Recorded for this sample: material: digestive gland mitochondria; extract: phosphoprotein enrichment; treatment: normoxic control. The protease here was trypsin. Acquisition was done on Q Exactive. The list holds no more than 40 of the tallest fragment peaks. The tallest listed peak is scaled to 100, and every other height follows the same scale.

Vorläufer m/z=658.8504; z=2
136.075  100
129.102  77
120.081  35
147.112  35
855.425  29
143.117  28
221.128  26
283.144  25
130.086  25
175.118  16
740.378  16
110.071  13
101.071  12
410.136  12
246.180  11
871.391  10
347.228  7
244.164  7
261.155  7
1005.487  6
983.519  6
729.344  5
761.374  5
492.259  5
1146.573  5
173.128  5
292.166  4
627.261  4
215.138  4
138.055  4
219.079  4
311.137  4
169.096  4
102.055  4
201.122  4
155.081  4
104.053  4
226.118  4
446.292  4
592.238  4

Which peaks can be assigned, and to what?
imm(Y): 136.075
y1-H2O: 129.102
y1: 147.112
y7: 855.425
a2: 143.117
y1-NH3: 130.086
DYM internal: 410.136
y2: 246.180
b7: 871.391
y3: 347.228
y8: 983.519
y8^2+: 492.259
y9: 1146.573
VT-CO internal: 173.128
YK internal: 292.166
VT internal: 201.122
imm(M): 104.053
y4: 446.292

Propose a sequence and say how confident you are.
GLYKDYMVTVK (prob. 0.99)